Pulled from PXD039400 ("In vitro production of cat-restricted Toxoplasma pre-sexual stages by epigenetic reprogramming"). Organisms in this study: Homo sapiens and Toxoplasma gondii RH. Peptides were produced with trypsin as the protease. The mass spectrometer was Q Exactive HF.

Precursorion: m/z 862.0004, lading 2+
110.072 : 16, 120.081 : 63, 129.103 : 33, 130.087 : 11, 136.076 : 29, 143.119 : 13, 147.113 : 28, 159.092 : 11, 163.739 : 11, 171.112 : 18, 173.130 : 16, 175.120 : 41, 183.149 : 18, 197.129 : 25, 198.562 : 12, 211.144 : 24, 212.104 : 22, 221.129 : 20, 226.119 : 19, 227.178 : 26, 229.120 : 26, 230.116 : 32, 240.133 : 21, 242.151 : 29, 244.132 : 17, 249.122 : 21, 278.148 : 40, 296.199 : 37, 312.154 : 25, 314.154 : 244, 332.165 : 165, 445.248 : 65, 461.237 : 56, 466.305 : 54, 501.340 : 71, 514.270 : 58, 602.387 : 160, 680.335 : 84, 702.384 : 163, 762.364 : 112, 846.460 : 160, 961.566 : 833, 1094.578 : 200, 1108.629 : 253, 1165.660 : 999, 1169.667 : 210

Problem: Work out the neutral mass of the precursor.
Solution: (m/z − 1.00728) × 2 = 1721.986 Da.

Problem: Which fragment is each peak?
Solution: 147.11 = y1 +K, 501.34 = y4 +QLL, 602.39 = y5 +T, 961.57 = y8 +PYV, 1108.63 = y9 +F, 1165.66 = y10 +G, 332.17 = b3 +MSL, 445.25 = b4 +I, 129.10 = y1-H2O, 130.09 = y1-NH3, 314.15 = b3-H2O, 143.12 = LG-CO internal, 171.11 = LG internal, 227.18 = LI internal, 242.15 = QL internal, 461.24 = PYVT internal, 702.38 = PYVTQL internal, 120.08 = imm(F), 136.08 = imm(Y)

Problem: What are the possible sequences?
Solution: MSLILGFPYVTQLLK (confidence 99%)

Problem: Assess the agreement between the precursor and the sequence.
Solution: Using the theoretical m/z of 861.9968, one obtains an error of +4.2 ppm.

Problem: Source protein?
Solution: DEAD/DEAH box helicase domain-containing protein (TGVEG_294350, B9PYA4, Toxoplasma gondii), residues 1135 to 1149 (other genes whose proteins hold it: 1).

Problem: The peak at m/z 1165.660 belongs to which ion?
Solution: The peak at m/z 1165.660 is the ion y10, which here means the last 10 residues (GFPYVTQLLK), charge 1+.

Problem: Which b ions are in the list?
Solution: b3 and b4.